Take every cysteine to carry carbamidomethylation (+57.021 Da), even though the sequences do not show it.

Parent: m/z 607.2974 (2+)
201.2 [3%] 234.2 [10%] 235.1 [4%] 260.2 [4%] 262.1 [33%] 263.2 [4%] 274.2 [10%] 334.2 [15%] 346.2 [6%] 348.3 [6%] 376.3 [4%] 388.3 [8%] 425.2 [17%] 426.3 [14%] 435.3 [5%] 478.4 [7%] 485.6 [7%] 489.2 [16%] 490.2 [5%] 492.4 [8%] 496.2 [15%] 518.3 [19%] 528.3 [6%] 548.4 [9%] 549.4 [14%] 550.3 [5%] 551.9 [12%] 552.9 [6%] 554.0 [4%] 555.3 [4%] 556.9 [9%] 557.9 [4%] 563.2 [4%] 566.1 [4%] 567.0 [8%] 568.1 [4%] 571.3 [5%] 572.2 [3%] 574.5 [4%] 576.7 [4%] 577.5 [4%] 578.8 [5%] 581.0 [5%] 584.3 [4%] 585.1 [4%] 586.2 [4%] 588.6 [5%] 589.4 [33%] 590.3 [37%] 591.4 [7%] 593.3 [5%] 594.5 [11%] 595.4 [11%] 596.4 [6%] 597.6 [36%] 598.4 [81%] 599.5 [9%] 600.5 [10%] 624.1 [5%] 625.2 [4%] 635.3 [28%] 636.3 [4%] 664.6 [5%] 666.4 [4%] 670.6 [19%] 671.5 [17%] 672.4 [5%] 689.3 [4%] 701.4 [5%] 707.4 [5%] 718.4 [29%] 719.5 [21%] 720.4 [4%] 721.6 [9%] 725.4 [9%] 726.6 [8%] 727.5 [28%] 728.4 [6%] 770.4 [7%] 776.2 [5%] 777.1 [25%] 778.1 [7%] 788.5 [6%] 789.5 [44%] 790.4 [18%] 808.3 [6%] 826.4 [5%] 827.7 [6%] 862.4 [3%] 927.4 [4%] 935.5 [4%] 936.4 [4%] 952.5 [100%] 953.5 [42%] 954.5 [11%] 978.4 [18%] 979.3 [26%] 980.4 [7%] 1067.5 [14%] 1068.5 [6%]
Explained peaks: 260.2 [y2 +IK], 388.3 [y3 +Q], 489.2 [y4 +T], 590.3 [y5 +T], 718.4 [y6 +Q], 789.5 [y7 +A], 952.5 [y8 +Y], 556.9 [y9++ +C], 262.1 [b2 +TC], 425.2 [b3 +Y], 496.2 [b4 +A], 725.4 [b6 +QT], 826.4 [b7 +T], 1067.5 [b9 +QI], 701.4 [y6-NH3], 935.5 [y8-NH3], 707.4 [b6-H2O], 808.3 [b7-H2O], 234.2 [a2], 598.4 [p-H2O++], 490.2 [y4 isotope], 591.4 [y5 isotope], 790.4 [y7 isotope], 953.5 [y8 isotope], 1068.5 [b9 isotope]
Matches: {"TCYAQTTQIK": 0.99}
Modified residues: only the fixed ones; Molecular formula: C51H84N14O18S; Calculated monoisotopic mass: 1212.5809 Da; Matched intensity: 45%; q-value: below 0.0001; Observed mass: 1212.580 Da

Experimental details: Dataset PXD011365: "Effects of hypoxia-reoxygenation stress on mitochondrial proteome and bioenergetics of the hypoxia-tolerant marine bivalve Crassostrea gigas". Organism of origin: Magallana gigas. Sample conditions: material: gill mitochondria; extract: phosphoprotein-enriched mitochondrial proteins. The protease used was trypsin. Fragment tolerance: 0.5 m/z.